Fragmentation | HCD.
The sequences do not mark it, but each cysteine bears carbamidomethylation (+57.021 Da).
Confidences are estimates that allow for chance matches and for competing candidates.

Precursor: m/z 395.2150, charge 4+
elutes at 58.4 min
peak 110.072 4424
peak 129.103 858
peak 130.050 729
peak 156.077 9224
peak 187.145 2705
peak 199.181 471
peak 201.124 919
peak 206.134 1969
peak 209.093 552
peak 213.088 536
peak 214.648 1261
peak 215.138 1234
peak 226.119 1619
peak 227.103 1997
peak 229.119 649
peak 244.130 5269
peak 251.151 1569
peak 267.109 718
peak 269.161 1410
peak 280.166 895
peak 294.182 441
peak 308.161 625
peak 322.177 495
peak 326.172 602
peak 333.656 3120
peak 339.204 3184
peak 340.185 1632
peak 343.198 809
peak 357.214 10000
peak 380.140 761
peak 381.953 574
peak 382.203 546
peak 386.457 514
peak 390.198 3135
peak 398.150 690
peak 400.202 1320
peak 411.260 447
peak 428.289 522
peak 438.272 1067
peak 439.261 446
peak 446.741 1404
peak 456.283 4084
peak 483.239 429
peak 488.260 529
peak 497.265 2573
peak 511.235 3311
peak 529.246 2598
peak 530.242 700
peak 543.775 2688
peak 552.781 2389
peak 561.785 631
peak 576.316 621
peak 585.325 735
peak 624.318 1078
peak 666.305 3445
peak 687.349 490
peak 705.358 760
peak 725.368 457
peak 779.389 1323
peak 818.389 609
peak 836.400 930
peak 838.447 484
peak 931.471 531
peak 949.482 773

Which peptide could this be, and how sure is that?
KDLVETLLHEMIH, 0.99

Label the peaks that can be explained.
357.214: b3, 156.077: y1, 244.130: b2, 110.072: immonium H, 456.283: b4, 666.305: y5, 511.235: y4-H2O, 339.204: b3-H2O, 390.198: y6 2+, 333.656: y5 2+, 187.145: int TL-CO, 529.246: y4, 497.265: y8 2+, 552.781: y9-H2O 2+, 227.103: b2-NH3, 340.185: b3-NH3, 226.119: b2-H2O, 251.151: y2-H2O, 269.161: y2, 446.741: y7 2+, 779.389: y6, 400.202: y3, 215.138: int TL, 438.272: b4-H2O, 201.124: int DL-CO, 380.140: int HEM-H2O, 585.325: b5, 267.109: int HE, 398.150: int HEM, 229.119: int DL, 561.785: y9 2+, 488.260: y8-H2O 2+, 428.289: a4, 439.261: b4-NH3